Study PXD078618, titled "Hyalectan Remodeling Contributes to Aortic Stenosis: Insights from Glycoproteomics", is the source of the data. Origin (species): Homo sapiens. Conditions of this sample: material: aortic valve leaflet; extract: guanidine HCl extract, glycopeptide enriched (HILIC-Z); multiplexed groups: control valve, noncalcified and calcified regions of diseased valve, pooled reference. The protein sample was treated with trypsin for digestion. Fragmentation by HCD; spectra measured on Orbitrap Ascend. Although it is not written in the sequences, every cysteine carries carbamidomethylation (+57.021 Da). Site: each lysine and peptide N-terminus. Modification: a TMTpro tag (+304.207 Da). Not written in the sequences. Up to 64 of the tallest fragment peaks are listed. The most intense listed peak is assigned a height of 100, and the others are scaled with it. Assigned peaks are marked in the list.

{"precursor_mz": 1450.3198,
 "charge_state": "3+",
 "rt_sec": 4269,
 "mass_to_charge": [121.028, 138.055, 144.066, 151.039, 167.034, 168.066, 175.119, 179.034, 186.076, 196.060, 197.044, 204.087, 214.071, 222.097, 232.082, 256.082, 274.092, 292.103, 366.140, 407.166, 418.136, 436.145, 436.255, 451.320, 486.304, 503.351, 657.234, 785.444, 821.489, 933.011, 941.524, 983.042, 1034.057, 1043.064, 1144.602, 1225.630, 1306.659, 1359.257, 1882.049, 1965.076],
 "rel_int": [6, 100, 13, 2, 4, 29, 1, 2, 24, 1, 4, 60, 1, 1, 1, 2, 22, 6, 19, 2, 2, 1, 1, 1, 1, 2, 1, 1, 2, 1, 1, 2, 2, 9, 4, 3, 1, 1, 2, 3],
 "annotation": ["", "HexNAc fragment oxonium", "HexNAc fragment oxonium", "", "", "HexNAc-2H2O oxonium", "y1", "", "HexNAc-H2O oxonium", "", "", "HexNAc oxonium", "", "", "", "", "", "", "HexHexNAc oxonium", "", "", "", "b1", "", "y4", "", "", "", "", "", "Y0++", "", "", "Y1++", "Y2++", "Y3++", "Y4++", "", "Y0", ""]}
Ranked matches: {"MIENGSLSFLPTLR with an N-glycan of about 2467 Da, composition not settled": "high, 90%"}